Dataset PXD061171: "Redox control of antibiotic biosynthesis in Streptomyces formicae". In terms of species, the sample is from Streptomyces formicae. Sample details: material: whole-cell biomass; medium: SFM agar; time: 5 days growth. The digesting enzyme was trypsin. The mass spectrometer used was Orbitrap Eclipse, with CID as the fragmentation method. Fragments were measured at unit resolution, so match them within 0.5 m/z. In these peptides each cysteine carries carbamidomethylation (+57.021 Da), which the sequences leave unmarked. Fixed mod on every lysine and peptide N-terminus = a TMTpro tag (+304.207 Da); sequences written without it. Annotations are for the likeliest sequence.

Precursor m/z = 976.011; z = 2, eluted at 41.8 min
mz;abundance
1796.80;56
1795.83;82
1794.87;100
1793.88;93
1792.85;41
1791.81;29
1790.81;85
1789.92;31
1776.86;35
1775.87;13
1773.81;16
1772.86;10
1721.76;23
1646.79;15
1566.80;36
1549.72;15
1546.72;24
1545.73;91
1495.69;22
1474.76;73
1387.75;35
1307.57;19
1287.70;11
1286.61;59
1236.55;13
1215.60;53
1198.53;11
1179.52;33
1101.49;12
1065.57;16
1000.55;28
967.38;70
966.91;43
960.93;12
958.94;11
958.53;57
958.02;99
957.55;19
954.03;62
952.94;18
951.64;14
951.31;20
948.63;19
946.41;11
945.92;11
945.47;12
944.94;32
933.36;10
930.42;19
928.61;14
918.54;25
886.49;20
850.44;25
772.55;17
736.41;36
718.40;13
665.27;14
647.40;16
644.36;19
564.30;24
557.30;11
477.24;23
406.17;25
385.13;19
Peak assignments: 385.13 y3 +PLR; 557.30 y5 +TA; 644.36 y6 +S; 772.55 y8 +GA; 886.49 y9 +N; 1000.55 y10 +N; 1101.49 y11 +T; 1215.60 y12 +N; 1286.61 y13 +A; 1387.75 y14 +T; 1474.76 y15 +S; 1545.73 y16 +A; 406.17 b1 +T; 477.24 b2 +A; 564.30 b3 +S; 665.27 b4 +T; 736.41 b5 +A; 850.44 b6 +N; 951.64 b7 +T; 1065.57 b8 +N; 1179.52 b9 +N; 1236.55 b10 +G; 1307.57 b11 +A; 1495.69 b13 +ST; 1566.80 b14 +A; 1776.86 b16 +PL; 1198.53 y12-NH3; 647.40 b4-H2O; 718.40 b5-H2O; 933.36 b7-H2O; 1549.72 b14-NH3; 1646.79 b15-NH3; 967.38 precursor-H2O^2+; 1287.70 y13 isotope; 1546.72 y16 isotope
Ranked matches:
  TASTANTNNGASTAPLR: 99%
Mods: only the fixed ones | Calculated mass: 1950.0091 Da | Bonds covered: 15 of 16 | Neutral mass: 1950.007 Da | Order not shown by the fragments: P15-L16